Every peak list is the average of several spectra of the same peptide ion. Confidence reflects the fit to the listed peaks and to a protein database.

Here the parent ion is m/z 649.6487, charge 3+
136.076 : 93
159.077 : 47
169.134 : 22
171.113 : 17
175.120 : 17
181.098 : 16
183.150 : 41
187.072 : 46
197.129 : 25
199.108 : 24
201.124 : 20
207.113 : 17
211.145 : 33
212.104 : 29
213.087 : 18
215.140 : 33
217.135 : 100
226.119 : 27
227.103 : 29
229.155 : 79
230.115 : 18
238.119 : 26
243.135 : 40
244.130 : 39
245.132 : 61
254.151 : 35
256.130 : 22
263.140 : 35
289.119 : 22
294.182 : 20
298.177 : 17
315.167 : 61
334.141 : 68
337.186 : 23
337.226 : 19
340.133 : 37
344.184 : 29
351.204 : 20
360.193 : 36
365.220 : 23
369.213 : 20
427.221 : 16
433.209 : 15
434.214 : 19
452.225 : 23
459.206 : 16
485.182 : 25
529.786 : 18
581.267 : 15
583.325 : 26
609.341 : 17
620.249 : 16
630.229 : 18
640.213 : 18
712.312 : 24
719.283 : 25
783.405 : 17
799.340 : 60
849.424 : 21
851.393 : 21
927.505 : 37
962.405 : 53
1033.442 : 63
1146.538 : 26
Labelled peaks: y4 at 315.167, y5 +H at 452.225, y6 +E at 581.267, y7 +M at 712.312, y8 +S at 799.340, y9 +Y at 962.405, y10 +A at 1033.442, y11 +I at 1146.538, b2 +DA at 187.072, b3 +F at 334.141, b4 +V at 433.209, b8-18 at 783.405, a2 at 159.077, PGA internal at 226.119, GPT-18 internal at 238.119, VGP internal at 254.151, GPT internal at 256.130, GPTL internal at 369.213, SMEH internal at 485.182, imm(Y) at 136.076
Suggested sequence: DAFVGPTLIAYSMEHPGAA (very strong)
Monoisotopic mass: 1945.9244 Da | Explained intensity: 39% | Backbone bonds with an ion: 11 of 18

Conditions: Organism of origin: Escherichia coli. Dissociation method: HCD.